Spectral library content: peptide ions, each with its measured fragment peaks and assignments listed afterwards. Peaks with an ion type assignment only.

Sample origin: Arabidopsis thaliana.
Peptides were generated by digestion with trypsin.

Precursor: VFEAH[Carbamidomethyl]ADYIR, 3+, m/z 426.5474
158.091 11.32 y1-NH3
175.118 57.32 y1
219.148 31.91 a2
238.129 8.49 internal AH[Carbamidomethyl]-CO
247.143 6.87 b2
249.122 23.23 internal FE-CO
266.123 19.51 internal AH[Carbamidomethyl]
271.174 7.59 y2-NH3
277.117 16.77 internal FE
288.201 11.68 y2
377.157 8.40 internal EAH[Carbamidomethyl]-H2O
381.149 8.66 internal H[Carbamidomethyl]AD
395.166 8.42 internal EAH[Carbamidomethyl]
416.207 100.00 y6(2+)
451.264 41.46 y3
451.726 68.70 y7(2+)
507.242 34.28 y8-H2O(2+)
516.247 55.42 y8(2+)
542.233 6.47 internal FEAH[Carbamidomethyl]
566.292 27.25 y4
589.781 98.78 y9(2+)
637.328 79.88 y5
814.388 4.72 y6-NH3
831.410 24.88 y6
902.446 23.74 y7
Confidence: very likely, 90%